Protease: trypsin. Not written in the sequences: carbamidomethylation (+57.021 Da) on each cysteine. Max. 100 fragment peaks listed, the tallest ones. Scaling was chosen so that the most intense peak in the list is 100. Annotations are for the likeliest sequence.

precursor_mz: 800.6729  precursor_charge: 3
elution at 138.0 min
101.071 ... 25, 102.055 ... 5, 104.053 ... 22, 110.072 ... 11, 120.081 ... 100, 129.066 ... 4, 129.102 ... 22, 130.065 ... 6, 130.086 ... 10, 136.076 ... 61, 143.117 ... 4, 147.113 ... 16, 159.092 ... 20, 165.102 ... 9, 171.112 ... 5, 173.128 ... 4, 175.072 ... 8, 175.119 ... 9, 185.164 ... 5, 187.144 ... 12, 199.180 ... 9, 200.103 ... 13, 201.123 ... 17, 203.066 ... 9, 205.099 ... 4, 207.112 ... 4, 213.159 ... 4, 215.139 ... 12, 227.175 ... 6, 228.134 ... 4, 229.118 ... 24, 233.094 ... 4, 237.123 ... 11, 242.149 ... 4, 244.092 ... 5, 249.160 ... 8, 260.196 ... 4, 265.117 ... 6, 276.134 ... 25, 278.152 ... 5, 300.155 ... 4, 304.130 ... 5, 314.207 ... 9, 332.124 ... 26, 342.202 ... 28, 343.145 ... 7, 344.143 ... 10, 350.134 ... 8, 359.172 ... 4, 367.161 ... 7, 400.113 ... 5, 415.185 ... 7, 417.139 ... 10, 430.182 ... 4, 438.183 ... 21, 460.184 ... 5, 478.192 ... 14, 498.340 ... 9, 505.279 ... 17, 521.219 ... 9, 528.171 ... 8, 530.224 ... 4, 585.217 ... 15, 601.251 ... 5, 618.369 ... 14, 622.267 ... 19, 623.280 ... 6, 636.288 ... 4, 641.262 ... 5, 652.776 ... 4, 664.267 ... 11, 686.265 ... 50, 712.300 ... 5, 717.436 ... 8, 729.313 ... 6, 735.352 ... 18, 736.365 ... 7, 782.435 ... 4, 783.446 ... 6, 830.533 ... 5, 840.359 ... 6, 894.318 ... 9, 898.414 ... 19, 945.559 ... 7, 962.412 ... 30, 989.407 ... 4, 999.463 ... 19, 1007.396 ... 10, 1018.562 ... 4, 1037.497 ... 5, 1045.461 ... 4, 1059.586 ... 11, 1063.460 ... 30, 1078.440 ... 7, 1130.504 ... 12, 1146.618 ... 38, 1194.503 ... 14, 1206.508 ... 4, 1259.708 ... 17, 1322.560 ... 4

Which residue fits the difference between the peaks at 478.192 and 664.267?
The gap is 186.075, which matches tryptophan (W), residue mass 186.079.

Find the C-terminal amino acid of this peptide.
Residue: lysine (K).

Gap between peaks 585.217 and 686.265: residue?
That is a gap of 101.048, so it matches threonine (T) (residue mass 101.048).

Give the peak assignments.
y1 +K = 147.113, y2 +M = 278.152, y3 +C = 438.183, y4 +M[Oxidation] = 585.217, y5 +T = 686.265, y7 +YL = 962.412, y8 +T = 1063.460, y9 +M = 1194.503, y10 +Q = 1322.560, b2 +DS = 203.066, b3 +F = 350.134, b4 +Q = 478.192, b5 +W = 664.267, b7 +DD = 894.318, b9 +LA = 1078.440, b10 +Q = 1206.508, y1-H2O = 129.102, y1-NH3 = 130.086, y4-CH4SO = 521.219, y5-CH4SO = 622.267, y6-CH4SO = 735.352, y7-CH4SO = 898.414, y8-CH4SO = 999.463, y9-CH4SO = 1130.504, y10-H2O²⁺ = 652.776, b3-H2O = 332.124, b4-H2O = 460.184, b8-H2O = 989.407, a2 = 175.072, internal LT-CO = 187.144, internal AQ = 200.103, internal DL-CO = 201.123, internal MT-CO = 205.099, internal LT = 215.139, internal DL = 229.118, internal MT = 233.094, internal TY-CO = 237.123, internal TY = 265.117, internal FQ = 276.134, internal DLA = 300.155, internal DDL = 344.143, internal DDLA = 415.185, internal WDD = 417.139, internal WDDL = 530.224, imm. Q = 101.071, imm. M = 104.053, imm. F = 120.081, imm. Y = 136.076, imm. W = 159.092

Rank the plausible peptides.
DSFQWDDLAQMTYLTM[Oxidation]CMK
Assignment confidence: very strong
Next best: none